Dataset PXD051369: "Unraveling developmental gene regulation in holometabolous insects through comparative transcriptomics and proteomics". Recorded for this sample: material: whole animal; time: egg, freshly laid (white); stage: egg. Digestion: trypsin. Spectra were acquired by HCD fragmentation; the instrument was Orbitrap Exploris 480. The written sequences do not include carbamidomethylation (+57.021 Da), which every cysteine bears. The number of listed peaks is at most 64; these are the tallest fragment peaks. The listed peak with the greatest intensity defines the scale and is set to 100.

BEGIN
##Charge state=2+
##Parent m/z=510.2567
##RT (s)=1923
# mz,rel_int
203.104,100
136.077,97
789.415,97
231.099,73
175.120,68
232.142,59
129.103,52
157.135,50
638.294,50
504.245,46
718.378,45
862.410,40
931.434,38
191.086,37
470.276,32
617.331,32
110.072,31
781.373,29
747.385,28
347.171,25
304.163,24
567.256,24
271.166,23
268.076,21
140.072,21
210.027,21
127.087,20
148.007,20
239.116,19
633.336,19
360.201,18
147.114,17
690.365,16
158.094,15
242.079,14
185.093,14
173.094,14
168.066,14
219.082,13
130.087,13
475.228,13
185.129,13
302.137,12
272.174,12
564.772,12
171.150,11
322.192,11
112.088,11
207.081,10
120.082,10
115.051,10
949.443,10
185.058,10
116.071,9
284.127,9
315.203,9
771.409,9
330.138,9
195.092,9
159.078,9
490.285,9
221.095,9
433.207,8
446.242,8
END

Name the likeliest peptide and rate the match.
TEATIAEER
Confidence: 0.99

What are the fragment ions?
112.088 -> imm R-NH3 | 158.094 -> y1-NH3 | 175.120 -> y1 | 203.104 -> a2 | 231.099 -> b2 | 284.127 -> b3-H2O | 302.137 -> b3 | 304.163 -> y2 | 433.207 -> y3 | 504.245 -> y4 | 617.331 -> y5 | 718.378 -> y6 | 771.409 -> y7-H2O | 789.415 -> y7

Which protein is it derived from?
Brain tumor protein (A0A8R2R2J8), residues 379 to 387.

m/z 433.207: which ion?
The peak at m/z 433.207 is y3: the last 3 residues (EER), charge 1+.

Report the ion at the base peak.
m/z 203.104: a2, the first 2 residues (TE), charge 1+, minus CO.

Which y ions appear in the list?
y1, y2, y3, y4, y5, y6 and y7.